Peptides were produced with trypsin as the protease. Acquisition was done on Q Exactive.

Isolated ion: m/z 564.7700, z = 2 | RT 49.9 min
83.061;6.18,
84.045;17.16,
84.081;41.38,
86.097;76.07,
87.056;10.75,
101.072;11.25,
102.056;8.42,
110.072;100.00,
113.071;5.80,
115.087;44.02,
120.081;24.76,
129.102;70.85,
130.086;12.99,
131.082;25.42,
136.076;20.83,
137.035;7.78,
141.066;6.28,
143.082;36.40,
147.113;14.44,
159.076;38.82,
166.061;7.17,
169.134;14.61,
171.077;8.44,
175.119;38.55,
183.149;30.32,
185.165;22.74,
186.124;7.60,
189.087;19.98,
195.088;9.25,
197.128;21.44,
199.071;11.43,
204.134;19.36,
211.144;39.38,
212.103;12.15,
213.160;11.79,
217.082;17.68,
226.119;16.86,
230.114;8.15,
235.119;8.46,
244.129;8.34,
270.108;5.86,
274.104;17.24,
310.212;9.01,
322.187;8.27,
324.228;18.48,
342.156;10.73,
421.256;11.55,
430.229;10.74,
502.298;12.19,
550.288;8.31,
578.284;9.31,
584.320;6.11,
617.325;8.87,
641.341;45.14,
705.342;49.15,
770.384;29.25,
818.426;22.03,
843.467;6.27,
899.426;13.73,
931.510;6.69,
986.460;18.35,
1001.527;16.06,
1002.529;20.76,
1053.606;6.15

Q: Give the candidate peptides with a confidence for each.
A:
1) AASEEGYVFR (prob. 99%)

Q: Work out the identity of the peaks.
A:
84.045  Imm-E-H2O
102.056  Imm-E
115.087  a2
120.081  Imm-F
136.076  Imm-Y
143.082  b2
175.119  y1
212.103  b3-H2O
230.114  b3
322.187  y2
421.256  y3
584.320  y4
641.341  y5
770.384  y6
899.426  y7
986.460  y8
Another precursor seems to contribute: VPILPTSDASK/2 at m/z 564.32, with y1 147.113, b2 197.128, b3 310.212, y7 705.342, y8 818.426, y9 931.510